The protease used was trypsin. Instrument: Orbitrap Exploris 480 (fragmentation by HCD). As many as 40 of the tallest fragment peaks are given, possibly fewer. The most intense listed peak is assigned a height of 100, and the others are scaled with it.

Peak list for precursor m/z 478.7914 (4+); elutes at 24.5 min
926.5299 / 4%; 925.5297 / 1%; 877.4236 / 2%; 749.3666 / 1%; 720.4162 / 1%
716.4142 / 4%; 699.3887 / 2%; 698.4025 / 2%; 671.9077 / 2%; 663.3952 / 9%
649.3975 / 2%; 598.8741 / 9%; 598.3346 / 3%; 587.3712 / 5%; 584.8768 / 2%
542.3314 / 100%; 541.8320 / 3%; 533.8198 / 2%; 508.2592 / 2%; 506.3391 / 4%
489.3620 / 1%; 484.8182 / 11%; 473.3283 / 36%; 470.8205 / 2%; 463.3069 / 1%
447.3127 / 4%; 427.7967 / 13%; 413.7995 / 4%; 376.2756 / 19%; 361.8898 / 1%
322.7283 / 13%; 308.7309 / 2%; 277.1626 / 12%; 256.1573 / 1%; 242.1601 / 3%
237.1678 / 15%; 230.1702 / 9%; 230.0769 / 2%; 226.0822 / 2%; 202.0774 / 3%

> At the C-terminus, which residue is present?
K, that is, lysine.

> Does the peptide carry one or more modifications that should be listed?
Yep: a TMT 6/10/11-plex tag on the N-terminus, a TMT 6/10/11-plex tag on K2 and a TMT 6/10/11-plex tag on K11.

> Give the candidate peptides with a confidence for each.
(tmt)-GK(tmt)PINDIENPK(tmt) [0.99]

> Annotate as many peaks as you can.
m/z 376.2756: y1 +K(tmt)
m/z 473.3283: y2 +P
m/z 237.1678: y2^2
m/z 587.3712: y3 +N
m/z 716.4142: y4 +E
m/z 322.7283: b2^2 +(tmt)-GK(tmt)
m/z 427.7967: b4^2 +PI
m/z 484.8182: b5^2 +N
m/z 542.3314: b6^2 +D
m/z 598.8741: b7^2 +I
m/z 663.3952: b8^2 +E
m/z 720.4162: b9^2 +N
m/z 698.4025: y4-H2O
m/z 699.3887: y4-NH3
m/z 533.8198: b6-NH3^2
m/z 230.0769: int(ND)
m/z 230.1702: whole tag

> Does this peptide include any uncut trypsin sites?
None.

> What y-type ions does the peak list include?
y1, y2, y3 and y4.